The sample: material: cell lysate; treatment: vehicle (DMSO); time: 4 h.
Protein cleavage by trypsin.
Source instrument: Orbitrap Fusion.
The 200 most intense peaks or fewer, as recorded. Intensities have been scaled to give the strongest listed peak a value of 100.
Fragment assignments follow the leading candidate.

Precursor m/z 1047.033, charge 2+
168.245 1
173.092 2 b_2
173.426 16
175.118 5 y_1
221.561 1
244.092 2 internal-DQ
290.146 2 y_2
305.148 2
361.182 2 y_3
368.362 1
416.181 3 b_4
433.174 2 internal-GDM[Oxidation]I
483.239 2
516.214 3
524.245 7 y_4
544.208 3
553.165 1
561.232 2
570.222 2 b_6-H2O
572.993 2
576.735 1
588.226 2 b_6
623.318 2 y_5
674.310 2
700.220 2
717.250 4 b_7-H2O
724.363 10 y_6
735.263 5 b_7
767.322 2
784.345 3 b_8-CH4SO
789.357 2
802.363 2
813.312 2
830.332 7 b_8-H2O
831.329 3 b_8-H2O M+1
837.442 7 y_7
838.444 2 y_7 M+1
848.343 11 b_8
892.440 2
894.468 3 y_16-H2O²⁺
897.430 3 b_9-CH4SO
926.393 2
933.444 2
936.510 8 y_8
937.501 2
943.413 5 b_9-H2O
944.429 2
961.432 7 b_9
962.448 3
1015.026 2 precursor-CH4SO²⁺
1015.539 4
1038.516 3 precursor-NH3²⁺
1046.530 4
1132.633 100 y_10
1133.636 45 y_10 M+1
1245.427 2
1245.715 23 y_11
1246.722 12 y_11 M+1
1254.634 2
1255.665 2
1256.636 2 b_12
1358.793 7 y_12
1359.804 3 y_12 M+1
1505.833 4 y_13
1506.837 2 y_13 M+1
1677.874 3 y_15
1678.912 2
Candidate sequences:
* TADQGDM[Oxidation]IIPVVITVYADR - 99%
Share of listed intensity explained: 81%
Measured neutral mass: 2092.051 Da